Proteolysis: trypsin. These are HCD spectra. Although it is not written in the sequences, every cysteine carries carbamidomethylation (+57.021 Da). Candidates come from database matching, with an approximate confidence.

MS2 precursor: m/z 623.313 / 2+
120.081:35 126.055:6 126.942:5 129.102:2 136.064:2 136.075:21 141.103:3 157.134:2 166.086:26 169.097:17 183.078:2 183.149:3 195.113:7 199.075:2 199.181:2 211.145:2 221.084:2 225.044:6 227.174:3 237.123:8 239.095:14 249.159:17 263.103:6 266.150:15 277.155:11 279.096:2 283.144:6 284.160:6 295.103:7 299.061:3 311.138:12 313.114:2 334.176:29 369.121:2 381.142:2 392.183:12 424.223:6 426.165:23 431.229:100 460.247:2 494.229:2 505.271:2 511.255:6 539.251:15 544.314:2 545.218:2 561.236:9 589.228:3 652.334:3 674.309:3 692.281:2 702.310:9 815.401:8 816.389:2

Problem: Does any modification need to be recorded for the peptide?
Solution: No reportable modification.

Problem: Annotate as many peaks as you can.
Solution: 431.229 (y4), 120.081 (immonium F), 334.176 (y3), 166.086 (y1), 426.165 (int(YDF)), 136.075 (immonium Y), 169.097 (int(PA)), 249.159 (a2), 539.251 (b4), 266.150 (int(PPA)), 392.183 (b3), 311.138 (int(FY)), 277.155 (b2), 702.310 (b5), 815.401 (b6), 237.123 (y2), 195.113 (int(PP)), 283.144 (int(FY-CO)), 424.223 (int(FYL)), 511.255 (a4), 263.103 (int(DF)), 141.103 (int(PA-CO)), 183.149 (int(LP-CO)), 589.228 (int(YDFY)), 211.145 (int(LP)), 279.096 (int(YD)), 544.314 (y5)

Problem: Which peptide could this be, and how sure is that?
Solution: IYDFYLPPAF, probability 0.99

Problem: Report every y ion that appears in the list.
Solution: y1, y2, y3, y4 and y5.